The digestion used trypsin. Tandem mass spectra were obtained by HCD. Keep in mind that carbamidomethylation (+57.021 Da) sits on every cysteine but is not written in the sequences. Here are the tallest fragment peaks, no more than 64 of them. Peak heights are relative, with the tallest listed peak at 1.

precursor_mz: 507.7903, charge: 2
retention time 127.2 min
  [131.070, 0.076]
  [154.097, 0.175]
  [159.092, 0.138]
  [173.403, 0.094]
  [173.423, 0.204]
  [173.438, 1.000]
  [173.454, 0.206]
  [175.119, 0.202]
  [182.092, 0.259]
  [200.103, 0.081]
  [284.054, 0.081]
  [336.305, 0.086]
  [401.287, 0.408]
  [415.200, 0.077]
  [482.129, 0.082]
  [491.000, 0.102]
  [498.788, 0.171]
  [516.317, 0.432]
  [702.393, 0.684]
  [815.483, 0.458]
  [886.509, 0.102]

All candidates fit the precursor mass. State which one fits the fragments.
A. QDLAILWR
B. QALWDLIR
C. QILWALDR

QALWDLIR, choice B. Series b and y, matched ions: 2 for A, 7 for B and 2 for C.

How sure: firm, 99%
Labelled peaks:
* 159.092 = Imm-W
* 175.119 = y1
* 182.092 = b2-H2O
* 200.103 = b2
* 401.287 = y3
* 415.200 = internal LWD
* 498.788 = parent-H2O^2
* 516.317 = y4
* 702.393 = y5
* 815.483 = y6
* 886.509 = y7